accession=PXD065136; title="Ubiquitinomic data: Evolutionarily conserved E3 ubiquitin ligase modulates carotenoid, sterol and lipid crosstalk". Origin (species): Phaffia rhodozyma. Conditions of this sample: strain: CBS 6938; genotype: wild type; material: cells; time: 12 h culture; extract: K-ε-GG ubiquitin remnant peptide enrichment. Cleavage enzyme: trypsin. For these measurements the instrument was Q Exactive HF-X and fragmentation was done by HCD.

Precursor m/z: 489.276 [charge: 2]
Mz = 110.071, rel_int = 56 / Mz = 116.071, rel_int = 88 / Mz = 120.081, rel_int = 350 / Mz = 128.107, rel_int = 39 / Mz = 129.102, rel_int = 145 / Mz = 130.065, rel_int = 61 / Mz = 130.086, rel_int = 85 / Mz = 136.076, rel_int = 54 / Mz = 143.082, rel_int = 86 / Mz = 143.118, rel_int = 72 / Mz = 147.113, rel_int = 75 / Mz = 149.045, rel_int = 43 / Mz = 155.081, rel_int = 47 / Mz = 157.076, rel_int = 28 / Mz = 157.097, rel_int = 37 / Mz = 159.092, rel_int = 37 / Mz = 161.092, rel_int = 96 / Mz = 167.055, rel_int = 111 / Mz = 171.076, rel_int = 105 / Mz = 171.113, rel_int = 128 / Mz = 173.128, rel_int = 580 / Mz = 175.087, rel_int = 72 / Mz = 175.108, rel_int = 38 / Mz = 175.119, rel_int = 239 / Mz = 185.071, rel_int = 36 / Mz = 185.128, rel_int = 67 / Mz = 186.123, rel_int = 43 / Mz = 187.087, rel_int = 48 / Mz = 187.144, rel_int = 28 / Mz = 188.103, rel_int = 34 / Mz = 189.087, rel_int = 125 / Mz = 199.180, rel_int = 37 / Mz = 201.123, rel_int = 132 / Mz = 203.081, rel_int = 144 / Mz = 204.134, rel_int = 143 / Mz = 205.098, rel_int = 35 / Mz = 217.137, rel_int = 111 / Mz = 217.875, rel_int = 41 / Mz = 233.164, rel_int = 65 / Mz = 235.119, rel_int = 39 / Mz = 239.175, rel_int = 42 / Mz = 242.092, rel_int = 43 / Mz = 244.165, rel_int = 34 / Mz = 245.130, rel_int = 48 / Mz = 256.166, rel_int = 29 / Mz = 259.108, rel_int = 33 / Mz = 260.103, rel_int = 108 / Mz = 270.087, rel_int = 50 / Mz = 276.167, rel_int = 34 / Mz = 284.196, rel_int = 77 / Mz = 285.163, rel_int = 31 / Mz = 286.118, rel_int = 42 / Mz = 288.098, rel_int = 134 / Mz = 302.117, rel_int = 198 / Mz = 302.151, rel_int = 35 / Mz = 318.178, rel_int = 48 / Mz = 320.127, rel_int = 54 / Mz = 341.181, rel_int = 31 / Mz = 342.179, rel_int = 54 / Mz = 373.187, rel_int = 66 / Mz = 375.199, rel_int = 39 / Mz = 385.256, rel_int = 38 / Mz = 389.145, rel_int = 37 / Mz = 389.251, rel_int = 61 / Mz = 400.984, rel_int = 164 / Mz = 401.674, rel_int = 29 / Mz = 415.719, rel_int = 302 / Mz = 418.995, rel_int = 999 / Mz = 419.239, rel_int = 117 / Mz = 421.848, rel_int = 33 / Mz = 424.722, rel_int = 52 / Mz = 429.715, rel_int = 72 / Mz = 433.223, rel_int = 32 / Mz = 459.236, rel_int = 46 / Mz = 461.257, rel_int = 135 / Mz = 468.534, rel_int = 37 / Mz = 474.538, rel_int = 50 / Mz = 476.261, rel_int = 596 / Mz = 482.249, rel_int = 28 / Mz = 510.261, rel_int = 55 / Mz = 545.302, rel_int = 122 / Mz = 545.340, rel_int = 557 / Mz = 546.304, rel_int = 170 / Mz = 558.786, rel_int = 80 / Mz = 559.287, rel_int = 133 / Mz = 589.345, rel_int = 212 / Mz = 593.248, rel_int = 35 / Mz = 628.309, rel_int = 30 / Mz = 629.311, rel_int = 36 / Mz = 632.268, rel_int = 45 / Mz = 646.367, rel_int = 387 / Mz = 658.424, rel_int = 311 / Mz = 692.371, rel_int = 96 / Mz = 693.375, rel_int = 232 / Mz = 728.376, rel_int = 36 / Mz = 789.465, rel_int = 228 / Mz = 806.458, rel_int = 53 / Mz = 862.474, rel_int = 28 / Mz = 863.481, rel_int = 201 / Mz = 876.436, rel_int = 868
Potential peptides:
  STMLGVLTR (99%)
Modifications: none | Calculated monoisotopic mass: 976.5376 Da | Explained intensity: 17% | Cleavages seen: 6 of 8 | Species: Phaffia rhodozyma | Neutral mass: 976.537 Da | Order not fixed by the main ion series: S1-T2, G5-V6
Identified fragments: 161.092 (a_2+), 171.076 (b_2-H2O+), 175.119 (y_1+), 189.087 (b_2+), 276.167 (y_2+), 302.117 (b_3-H2O+), 320.127 (b_3+), 389.251 (y_3+), 545.340 (y_5+), 658.424 (y_6+), 789.465 (y_7+)